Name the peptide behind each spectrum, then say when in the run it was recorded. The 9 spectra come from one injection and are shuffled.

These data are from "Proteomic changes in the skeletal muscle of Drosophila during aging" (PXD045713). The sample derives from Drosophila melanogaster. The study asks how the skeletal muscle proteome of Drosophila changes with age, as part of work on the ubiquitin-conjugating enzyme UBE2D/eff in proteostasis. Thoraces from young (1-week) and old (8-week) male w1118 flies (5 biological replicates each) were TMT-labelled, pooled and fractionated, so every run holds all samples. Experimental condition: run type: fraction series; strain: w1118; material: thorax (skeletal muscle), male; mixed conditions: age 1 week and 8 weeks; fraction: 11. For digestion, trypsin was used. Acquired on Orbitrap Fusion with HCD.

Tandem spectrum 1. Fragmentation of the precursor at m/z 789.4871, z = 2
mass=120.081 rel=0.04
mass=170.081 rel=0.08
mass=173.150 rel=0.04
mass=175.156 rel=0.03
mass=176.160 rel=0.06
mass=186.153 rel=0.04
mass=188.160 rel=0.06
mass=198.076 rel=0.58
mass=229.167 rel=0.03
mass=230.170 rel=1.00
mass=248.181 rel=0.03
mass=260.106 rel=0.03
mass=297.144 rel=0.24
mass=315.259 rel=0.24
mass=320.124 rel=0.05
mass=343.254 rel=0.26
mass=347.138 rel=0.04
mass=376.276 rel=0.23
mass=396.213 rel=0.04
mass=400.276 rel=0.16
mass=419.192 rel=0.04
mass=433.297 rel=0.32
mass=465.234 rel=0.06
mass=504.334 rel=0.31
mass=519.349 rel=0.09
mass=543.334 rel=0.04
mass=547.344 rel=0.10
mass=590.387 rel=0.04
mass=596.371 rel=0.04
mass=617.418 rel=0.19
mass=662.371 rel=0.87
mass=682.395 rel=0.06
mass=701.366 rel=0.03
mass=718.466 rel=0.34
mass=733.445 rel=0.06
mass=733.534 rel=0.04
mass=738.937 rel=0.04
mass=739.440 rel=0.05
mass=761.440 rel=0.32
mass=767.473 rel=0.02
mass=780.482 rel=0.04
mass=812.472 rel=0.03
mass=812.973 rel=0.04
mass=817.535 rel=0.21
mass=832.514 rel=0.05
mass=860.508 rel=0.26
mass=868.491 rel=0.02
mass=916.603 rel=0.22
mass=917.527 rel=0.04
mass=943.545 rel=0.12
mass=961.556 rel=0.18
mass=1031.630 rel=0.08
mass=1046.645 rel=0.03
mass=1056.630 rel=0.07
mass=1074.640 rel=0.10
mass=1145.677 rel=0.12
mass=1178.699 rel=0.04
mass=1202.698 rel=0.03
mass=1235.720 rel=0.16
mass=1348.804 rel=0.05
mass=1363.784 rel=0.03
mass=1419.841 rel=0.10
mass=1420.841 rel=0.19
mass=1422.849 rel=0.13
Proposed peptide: [+229.1629]-IGFDVVTLAGK[+229.1629]
Confidence in the match: 99%
What each peak is: 376.276 y1 +K[+229.1629], 433.297 y2 +G, 504.334 y3 +A, 617.418 y4 +L, 718.466 y5 +T, 817.535 y6 +V, 916.603 y7 +V, 1031.630 y8 +D, 1178.699 y9 +F, 1235.720 y10 +G, 343.254 b1 +[+229.1629]-I, 400.276 b2 +G, 547.344 b3 +F, 662.371 b4 +D, 761.440 b5 +V, 860.508 b6 +V, 961.556 b7 +T, 1074.640 b8 +L, 1145.677 b9 +A, 1202.698 b10 +G, 943.545 b7-H2O, 1056.630 b8-H2O, 315.259 a1, 519.349 a3, 733.445 a5, 832.514 a6, 1046.645 a8, 780.482 precursor-H2O++, 320.124 int(GFD), 419.192 int(GFDV), 120.081 F immonium, 230.170 intact tag
Elution time: 110.4 minutes

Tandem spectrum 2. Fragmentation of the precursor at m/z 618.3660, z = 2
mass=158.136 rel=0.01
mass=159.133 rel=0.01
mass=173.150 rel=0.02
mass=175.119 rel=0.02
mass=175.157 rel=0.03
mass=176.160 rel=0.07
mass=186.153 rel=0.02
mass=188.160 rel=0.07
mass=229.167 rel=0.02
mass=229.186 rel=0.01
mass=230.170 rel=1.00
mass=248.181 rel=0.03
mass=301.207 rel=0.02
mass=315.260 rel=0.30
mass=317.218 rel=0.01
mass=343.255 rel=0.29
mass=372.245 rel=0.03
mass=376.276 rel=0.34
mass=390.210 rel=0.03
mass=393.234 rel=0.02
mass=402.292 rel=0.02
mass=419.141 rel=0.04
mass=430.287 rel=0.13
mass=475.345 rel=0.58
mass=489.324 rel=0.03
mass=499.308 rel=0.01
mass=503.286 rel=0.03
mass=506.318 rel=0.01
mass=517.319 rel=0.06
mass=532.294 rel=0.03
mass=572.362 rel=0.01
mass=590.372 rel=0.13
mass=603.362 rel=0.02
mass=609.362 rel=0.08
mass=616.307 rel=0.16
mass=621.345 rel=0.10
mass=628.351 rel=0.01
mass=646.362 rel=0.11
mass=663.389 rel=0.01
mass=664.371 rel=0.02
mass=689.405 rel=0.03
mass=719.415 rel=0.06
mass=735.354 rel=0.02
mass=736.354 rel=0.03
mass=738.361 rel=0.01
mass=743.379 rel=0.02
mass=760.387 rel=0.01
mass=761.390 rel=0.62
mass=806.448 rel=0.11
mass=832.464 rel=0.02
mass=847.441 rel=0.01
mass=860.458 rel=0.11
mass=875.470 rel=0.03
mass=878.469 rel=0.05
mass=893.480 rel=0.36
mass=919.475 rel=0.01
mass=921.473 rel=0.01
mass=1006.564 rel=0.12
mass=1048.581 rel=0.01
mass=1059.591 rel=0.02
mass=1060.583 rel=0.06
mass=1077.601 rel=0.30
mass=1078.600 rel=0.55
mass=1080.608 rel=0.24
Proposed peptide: [+229.1629]-ISSEDVK[+229.1629]
Confidence in the match: 99%
What each peak is: 376.276 y1 +K[+229.1629], 475.345 y2 +V, 590.372 y3 +D, 719.415 y4 +E, 806.448 y5 +S, 893.480 y6 +S, 343.255 b1 +[+229.1629]-I, 430.287 b2 +S, 517.319 b3 +S, 646.362 b4 +E, 761.390 b5 +D, 860.458 b6 +V, 572.362 y3-H2O, 875.470 y6-H2O, 499.308 b3-H2O, 628.351 b4-H2O, 743.379 b5-H2O, 315.260 a1, 402.292 a2, 489.324 a3, 832.464 a6, 609.362 precursor-H2O++, 419.141 int(SSED), 230.170 intact tag
Elution time: 36.4 minutes

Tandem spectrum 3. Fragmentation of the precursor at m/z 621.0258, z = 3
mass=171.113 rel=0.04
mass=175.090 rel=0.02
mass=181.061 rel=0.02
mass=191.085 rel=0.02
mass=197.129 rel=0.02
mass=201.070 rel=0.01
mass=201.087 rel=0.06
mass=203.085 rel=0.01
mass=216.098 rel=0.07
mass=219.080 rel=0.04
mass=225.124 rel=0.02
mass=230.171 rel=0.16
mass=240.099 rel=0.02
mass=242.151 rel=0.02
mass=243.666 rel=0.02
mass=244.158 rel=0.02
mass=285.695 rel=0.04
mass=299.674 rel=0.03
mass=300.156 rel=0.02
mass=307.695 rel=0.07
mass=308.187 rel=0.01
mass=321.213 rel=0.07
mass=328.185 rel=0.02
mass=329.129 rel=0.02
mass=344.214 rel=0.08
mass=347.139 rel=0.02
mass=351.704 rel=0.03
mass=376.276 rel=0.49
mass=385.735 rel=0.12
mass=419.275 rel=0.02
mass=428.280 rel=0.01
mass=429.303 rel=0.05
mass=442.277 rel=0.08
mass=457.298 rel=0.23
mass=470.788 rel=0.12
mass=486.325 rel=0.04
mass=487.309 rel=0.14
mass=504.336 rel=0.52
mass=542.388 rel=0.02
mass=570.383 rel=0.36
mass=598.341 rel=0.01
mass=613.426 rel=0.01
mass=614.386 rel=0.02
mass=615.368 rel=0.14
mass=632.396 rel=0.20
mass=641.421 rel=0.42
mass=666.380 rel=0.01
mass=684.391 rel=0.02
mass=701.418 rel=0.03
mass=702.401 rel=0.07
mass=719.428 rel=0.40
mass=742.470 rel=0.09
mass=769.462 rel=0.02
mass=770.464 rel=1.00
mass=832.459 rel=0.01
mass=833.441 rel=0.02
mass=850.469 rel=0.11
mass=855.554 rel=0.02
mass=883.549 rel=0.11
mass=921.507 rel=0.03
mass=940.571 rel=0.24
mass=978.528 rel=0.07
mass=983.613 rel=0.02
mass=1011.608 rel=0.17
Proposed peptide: [+229.1629]-NLLAEIGAMSQQK[+229.1629]
Confidence in the match: 99%
What each peak is: 376.276 y1 +K[+229.1629], 504.336 y2 +Q, 632.396 y3 +Q, 719.428 y4 +S, 850.469 y5 +M, 921.507 y6 +A, 978.528 y7 +G, 344.214 b1 +[+229.1629]-N, 457.298 b2 +L, 570.383 b3 +L, 641.421 b4 +A, 770.464 b5 +E, 883.549 b6 +I, 940.571 b7 +G, 1011.608 b8 +A, 486.325 y2-H2O, 487.309 y2-NH3, 244.158 y2-NH3++, 614.386 y3-H2O, 615.368 y3-NH3, 308.187 y3-NH3++, 701.418 y4-H2O, 702.401 y4-NH3, 351.704 y4-NH3++, 832.459 y5-H2O, 833.441 y5-NH3, 429.303 a2, 542.388 a3, 613.426 a4, 742.470 a5, 855.554 a6, 983.613 a8, 171.113 int(IG), 175.090 int(AM-CO), 191.085 int(MS-CO), 201.070 int(MS-H2O), 201.087 int(AE), 203.085 int(AM), 216.098 int(SQ), 219.080 int(MS), 242.151 int(IGA), 300.156 int(EIG), 329.129 int(MSQ-H2O), 347.139 int(MSQ), 230.171 intact tag
Elution time: 108.2 minutes

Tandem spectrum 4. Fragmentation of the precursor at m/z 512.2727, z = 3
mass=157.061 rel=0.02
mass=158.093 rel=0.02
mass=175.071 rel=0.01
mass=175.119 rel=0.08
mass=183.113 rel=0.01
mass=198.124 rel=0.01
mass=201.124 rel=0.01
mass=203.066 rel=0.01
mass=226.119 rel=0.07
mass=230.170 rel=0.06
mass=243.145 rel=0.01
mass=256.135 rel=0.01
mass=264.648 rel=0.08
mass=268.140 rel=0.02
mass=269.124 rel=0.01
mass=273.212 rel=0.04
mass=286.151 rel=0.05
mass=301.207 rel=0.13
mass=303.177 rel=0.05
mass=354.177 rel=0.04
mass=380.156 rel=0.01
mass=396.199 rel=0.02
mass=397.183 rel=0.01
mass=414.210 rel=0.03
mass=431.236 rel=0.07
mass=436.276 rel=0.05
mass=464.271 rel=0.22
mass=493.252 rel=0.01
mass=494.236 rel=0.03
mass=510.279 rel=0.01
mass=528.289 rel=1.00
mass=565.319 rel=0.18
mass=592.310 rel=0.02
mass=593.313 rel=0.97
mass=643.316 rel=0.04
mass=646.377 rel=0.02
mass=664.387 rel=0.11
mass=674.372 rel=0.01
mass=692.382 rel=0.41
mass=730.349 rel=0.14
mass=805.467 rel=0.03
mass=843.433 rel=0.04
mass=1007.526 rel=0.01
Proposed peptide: [+229.1629]-AYEVLSDPQQR
Confidence in the match: 99%
What each peak is: 175.119 y1 +R, 303.177 y2 +Q, 431.236 y3 +Q, 528.289 y4 +P, 264.648 y4++, 643.316 y5 +D, 730.349 y6 +S, 843.433 y7 +L, 301.207 b1 +[+229.1629]-A, 464.271 b2 +Y, 593.313 b3 +E, 692.382 b4 +V, 805.467 b5 +L, 1007.526 b7 +SD, 158.093 y1-NH3, 286.151 y2-NH3, 414.210 y3-NH3, 510.279 y4-H2O, 256.135 y4-NH3++, 674.372 b4-H2O, 273.212 a1, 436.276 a2, 565.319 a3, 664.387 a4, 175.071 int(SD-CO), 183.113 int(LS-H2O), 198.124 int(PQ-CO), 201.124 int(LS), 203.066 int(SD), 226.119 int(PQ), 354.177 int(PQQ), 230.170 intact tag
Elution time: 41.3 minutes

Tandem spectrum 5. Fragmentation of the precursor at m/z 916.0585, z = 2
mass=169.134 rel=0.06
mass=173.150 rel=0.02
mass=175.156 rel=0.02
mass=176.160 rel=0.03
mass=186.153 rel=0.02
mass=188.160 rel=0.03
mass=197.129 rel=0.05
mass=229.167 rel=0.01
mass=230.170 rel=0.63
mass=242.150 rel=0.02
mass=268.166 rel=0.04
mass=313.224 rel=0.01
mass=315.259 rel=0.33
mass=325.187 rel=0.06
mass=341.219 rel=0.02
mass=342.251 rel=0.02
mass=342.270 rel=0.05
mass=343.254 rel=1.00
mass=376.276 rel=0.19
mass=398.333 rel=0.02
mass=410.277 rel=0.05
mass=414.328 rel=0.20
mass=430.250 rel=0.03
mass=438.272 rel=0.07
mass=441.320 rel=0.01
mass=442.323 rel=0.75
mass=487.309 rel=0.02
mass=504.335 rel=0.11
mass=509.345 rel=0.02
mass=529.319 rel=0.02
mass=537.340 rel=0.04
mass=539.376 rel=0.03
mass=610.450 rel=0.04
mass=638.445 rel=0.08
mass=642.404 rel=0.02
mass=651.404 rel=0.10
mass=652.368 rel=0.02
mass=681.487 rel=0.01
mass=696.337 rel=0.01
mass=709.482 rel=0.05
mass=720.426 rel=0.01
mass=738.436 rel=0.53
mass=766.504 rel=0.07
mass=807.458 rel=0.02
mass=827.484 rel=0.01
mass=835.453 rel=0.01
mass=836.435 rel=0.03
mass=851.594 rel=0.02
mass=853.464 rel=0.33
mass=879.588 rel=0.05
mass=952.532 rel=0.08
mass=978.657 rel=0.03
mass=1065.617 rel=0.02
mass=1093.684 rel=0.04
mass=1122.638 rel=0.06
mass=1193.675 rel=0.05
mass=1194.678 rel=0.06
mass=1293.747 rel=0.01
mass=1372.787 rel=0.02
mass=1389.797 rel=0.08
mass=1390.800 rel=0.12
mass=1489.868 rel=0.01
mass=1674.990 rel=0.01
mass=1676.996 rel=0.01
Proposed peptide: [+229.1629]-LVPVAGLVDSFQK[+229.1629]
Confidence in the match: 99%
What each peak is: 376.276 y1 +K[+229.1629], 504.335 y2 +Q, 651.404 y3 +F, 738.436 y4 +S, 853.464 y5 +D, 952.532 y6 +V, 1065.617 y7 +L, 1122.638 y8 +G, 1193.675 y9 +A, 1389.797 y11 +PV, 343.254 b1 +[+229.1629]-L, 442.323 b2 +V, 539.376 b3 +P, 638.445 b4 +V, 709.482 b5 +A, 766.504 b6 +G, 879.588 b7 +L, 978.657 b8 +V, 1093.684 b9 +D, 487.309 y2-NH3, 720.426 y4-H2O, 835.453 y5-H2O, 836.435 y5-NH3, 315.259 a1, 414.328 a2, 610.450 a4, 681.487 a5, 851.594 a7, 169.134 int(VP-CO), 197.129 int(VP), 242.150 int(AGL), 268.166 int(PVA), 325.187 int(PVAG), 341.219 int(VAGL), 438.272 int(PVAGL), 537.340 int(PVAGLV), 230.170 intact tag, 1194.678 y9 13C, 1390.800 y11 13C
Elution time: 109.8 minutes

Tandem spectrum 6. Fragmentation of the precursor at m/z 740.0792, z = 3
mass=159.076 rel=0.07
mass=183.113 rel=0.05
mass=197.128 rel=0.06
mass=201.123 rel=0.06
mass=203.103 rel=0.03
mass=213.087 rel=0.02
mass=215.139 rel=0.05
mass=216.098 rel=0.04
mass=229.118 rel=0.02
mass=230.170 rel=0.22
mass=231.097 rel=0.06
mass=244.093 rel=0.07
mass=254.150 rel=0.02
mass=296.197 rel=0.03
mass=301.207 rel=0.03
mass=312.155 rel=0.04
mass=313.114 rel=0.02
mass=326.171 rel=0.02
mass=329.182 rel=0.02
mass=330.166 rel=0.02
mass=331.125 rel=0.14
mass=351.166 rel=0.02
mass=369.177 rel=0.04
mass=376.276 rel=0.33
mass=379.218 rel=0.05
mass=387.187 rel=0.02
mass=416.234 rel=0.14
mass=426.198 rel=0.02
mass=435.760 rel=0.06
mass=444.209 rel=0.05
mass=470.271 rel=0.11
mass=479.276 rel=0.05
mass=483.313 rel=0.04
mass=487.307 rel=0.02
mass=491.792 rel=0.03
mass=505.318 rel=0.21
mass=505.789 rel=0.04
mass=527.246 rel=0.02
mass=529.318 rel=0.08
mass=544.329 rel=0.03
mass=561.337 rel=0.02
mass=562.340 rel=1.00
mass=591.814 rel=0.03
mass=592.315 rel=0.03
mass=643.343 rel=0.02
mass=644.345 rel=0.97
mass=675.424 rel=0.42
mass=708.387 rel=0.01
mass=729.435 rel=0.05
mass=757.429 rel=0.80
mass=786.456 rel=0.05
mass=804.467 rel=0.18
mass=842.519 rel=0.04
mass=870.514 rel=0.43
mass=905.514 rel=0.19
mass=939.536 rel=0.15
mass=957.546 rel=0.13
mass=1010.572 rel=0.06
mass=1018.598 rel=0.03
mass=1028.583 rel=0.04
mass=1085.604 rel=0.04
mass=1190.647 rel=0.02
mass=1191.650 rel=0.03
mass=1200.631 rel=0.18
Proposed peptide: [+229.1629]-ADIDILSAGDLTEIGEK[+229.1629]
Confidence in the match: 99%
What each peak is: 376.276 y1 +K[+229.1629], 505.318 y2 +E, 562.340 y3 +G, 675.424 y4 +I, 804.467 y5 +E, 905.514 y6 +T, 1018.598 y7 +L, 1190.647 y9 +GD, 301.207 b1 +[+229.1629]-A, 416.234 b2 +D, 529.318 b3 +I, 644.345 b4 +D, 757.429 b5 +I, 870.514 b6 +L, 957.546 b7 +S, 1028.583 b8 +A, 1085.604 b9 +G, 1200.631 b10 +D, 487.307 y2-H2O, 544.329 y3-H2O, 786.456 y5-H2O, 939.536 b7-H2O, 1010.572 b8-H2O, 729.435 a5, 842.519 a6, 159.076 int(SA), 183.113 int(LS-H2O), 197.128 int(LT-H2O), 201.123 int(LS), 203.103 int(TE-CO), 213.087 int(TE-H2O), 215.139 int(LT), 216.098 int(SAG), 229.118 int(DI), 231.097 int(TE), 244.093 int(AGD), 312.155 int(DLT-H2O), 329.182 int(LSAG), 330.166 int(DLT), 331.125 int(SAGD), 387.187 int(GDLT), 230.170 intact tag, 1191.650 y9 13C
Elution time: 114.1 minutes

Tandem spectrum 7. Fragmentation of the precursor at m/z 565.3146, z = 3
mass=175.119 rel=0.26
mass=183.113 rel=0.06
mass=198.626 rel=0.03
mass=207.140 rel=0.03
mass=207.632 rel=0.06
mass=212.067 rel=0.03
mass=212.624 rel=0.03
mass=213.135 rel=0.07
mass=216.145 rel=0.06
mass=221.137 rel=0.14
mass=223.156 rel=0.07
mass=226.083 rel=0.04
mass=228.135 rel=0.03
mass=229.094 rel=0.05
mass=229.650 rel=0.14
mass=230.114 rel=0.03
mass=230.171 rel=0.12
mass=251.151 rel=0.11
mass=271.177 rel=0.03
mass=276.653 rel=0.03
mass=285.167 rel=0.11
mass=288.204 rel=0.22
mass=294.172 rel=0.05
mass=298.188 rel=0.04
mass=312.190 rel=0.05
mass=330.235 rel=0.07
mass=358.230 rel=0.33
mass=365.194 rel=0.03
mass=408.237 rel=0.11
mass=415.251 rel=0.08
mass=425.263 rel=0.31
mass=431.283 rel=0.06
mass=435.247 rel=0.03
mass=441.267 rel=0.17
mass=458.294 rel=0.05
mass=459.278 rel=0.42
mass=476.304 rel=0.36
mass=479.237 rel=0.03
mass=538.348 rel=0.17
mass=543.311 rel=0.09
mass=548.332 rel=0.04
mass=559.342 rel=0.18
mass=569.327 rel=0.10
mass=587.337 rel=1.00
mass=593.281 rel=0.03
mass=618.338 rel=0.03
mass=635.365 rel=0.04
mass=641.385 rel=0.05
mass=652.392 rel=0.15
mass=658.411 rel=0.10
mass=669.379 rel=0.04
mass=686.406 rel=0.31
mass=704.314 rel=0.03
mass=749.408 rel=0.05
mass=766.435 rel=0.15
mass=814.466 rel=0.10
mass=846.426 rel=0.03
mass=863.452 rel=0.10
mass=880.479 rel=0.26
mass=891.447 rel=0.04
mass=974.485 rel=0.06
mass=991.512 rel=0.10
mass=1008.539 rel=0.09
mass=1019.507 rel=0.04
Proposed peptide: [+229.1629]-QTQVQNNNLHIR
Confidence in the match: 99%
What each peak is: 175.119 y1 +R, 288.204 y2 +I, 425.263 y3 +H, 213.135 y3++, 538.348 y4 +L, 652.392 y5 +N, 766.435 y6 +N, 880.479 y7 +N, 1008.539 y8 +Q, 618.338 y10++ +QV, 358.230 b1 +[+229.1629]-Q, 459.278 b2 +T, 587.337 b3 +Q, 686.406 b4 +V, 814.466 b5 +Q, 271.177 y2-NH3, 408.237 y3-NH3, 635.365 y5-NH3, 749.408 y6-NH3, 863.452 y7-NH3, 991.512 y8-NH3, 441.267 b2-H2O, 569.327 b3-H2O, 669.379 b4-NH3, 330.235 a1, 431.283 a2, 559.342 a3, 658.411 a4, 223.156 int(LH-CO), 228.135 int(QV), 229.094 int(NN), 230.114 int(TQ), 251.151 int(LH), 365.194 int(NLH), 479.237 int(NNLH), 230.171 intact tag
Elution time: 29.3 minutes

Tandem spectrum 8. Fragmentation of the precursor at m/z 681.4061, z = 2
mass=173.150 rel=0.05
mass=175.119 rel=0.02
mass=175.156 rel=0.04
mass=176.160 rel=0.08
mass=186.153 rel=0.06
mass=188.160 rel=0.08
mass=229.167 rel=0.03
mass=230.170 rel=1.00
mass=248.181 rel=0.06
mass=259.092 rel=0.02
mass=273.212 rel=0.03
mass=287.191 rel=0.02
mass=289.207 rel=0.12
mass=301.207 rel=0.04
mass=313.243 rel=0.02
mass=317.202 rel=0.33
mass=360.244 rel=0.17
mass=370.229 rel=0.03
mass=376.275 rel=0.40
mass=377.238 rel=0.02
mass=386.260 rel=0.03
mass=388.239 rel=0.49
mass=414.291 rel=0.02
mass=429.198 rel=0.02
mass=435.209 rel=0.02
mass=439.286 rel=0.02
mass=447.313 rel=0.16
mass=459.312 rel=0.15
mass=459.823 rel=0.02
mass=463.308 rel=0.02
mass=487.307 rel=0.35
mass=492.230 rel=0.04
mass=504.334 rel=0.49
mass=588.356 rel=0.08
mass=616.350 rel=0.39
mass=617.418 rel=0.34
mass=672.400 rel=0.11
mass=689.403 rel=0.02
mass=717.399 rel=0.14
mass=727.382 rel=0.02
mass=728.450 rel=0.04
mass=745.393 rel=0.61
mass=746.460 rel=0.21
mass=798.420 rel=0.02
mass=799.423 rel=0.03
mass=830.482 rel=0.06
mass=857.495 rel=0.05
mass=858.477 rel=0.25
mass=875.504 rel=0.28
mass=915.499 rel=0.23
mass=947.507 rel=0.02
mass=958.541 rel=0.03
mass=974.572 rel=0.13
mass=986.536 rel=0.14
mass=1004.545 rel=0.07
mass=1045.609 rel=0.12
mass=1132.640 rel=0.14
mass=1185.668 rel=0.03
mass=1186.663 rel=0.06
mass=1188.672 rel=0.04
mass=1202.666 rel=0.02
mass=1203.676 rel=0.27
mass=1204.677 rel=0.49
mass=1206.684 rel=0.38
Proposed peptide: [+229.1629]-SAVEELGAK[+229.1629]
Confidence in the match: 99%
What each peak is: 376.275 y1 +K[+229.1629], 447.313 y2 +A, 504.334 y3 +G, 617.418 y4 +L, 746.460 y5 +E, 875.504 y6 +E, 974.572 y7 +V, 1045.609 y8 +A, 317.202 b1 +[+229.1629]-S, 388.239 b2 +A, 487.307 b3 +V, 616.350 b4 +E, 745.393 b5 +E, 858.477 b6 +L, 915.499 b7 +G, 986.536 b8 +A, 728.450 y5-H2O, 857.495 y6-H2O, 370.229 b2-H2O, 727.382 b5-H2O, 289.207 a1, 360.244 a2, 459.312 a3, 588.356 a4, 717.399 a5, 830.482 a6, 958.541 a8, 672.400 precursor-H2O++, 259.092 int(EE), 429.198 int(AVEE), 230.170 intact tag
Elution time: 42.4 minutes

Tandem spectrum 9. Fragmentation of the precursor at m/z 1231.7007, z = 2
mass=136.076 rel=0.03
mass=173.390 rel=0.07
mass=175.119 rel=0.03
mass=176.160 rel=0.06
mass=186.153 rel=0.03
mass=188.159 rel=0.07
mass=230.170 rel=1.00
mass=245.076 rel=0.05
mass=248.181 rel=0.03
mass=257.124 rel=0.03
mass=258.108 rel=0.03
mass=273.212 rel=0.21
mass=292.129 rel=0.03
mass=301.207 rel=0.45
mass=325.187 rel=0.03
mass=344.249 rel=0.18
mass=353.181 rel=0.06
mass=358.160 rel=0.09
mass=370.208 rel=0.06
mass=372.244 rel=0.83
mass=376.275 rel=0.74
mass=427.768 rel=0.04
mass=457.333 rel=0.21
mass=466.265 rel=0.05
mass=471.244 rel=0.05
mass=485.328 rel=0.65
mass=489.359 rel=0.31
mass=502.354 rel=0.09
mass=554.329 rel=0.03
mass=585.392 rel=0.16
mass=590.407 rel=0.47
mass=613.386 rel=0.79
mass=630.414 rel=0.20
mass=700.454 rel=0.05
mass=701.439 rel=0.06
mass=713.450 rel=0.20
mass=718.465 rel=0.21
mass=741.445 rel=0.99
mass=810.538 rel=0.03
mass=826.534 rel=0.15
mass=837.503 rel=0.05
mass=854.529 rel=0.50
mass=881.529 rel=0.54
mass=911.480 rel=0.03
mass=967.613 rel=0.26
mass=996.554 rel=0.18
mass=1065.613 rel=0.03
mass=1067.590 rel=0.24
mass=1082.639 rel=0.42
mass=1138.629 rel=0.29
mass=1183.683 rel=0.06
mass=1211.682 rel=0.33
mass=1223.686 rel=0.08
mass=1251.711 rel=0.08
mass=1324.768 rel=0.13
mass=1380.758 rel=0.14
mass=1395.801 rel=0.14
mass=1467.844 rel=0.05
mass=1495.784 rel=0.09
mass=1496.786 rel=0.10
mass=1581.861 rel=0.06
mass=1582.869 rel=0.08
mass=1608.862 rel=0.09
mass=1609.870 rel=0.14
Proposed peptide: [+229.1629]-AALQQILDEIAADYQTLK[+229.1629]
Confidence in the match: 99%
What each peak is: 376.275 y1 +K[+229.1629], 489.359 y2 +L, 590.407 y3 +T, 718.465 y4 +Q, 881.529 y5 +Y, 996.554 y6 +D, 1067.590 y7 +A, 1138.629 y8 +A, 1251.711 y9 +I, 1380.758 y10 +E, 1495.784 y11 +D, 1608.862 y12 +L, 301.207 b1 +[+229.1629]-A, 372.244 b2 +A, 485.328 b3 +L, 613.386 b4 +Q, 741.445 b5 +Q, 854.529 b6 +I, 967.613 b7 +L, 1082.639 b8 +D, 1211.682 b9 +E, 1324.768 b10 +I, 1395.801 b11 +A, 1581.861 b13 +AD, 700.454 y4-H2O, 701.439 y4-NH3, 837.503 b6-NH3, 1065.613 b8-NH3, 273.212 a1, 344.249 a2, 457.333 a3, 585.392 a4, 713.450 a5, 826.534 a6, 1183.683 a9, 245.076 int(DE), 257.124 int(QQ), 258.108 int(AAD), 292.129 int(YQ), 358.160 int(LDE), 370.208 int(LQQ), 471.244 int(ILDE), 136.076 Y immonium, 230.170 intact tag, 1496.786 y11 13C, 1582.869 b13 13C, 1609.870 y12 13C
Elution time: 145.4 minutes